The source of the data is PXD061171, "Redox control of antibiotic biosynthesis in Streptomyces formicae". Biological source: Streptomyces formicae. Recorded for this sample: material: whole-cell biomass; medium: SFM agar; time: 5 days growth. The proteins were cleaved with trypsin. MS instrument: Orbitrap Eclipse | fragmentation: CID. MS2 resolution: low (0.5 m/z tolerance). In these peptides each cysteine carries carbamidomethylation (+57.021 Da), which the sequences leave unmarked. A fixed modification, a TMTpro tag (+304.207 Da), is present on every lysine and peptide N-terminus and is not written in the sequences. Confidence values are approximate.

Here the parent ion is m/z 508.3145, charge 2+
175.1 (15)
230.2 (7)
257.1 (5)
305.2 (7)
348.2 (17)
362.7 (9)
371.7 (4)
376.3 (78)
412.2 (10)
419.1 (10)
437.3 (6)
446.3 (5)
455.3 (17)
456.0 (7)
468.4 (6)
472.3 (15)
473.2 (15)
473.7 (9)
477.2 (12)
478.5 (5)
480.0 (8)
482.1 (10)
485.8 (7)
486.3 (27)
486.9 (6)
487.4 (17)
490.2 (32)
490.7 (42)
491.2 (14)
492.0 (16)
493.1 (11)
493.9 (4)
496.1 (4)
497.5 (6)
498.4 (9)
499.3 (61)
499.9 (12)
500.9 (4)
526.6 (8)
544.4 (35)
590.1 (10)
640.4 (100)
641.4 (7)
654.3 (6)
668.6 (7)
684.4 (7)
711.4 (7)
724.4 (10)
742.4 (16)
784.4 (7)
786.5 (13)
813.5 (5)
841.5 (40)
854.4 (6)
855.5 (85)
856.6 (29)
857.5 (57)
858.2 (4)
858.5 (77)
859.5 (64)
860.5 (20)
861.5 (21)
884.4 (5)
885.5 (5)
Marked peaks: 175.1 is y1; 472.3 is y4; 640.4 is y6; 376.3 is b1; 473.2 is b2; 544.4 is b3; 641.4 is b4; 742.4 is b5; 841.5 is b6; 257.1 is y2-NH3; 724.4 is b5-H2O; 348.2 is a1; 813.5 is a6; 455.3 is b2-H2O or y4-NH3; 499.3 is precursor-H2O++
Leading candidate: APAPTVR
ID confidence: high
Modified residues: only the fixed ones
Chemical formula: C39[13C]7H79N11[15N]2O12
Bonds covered: 6 of 6
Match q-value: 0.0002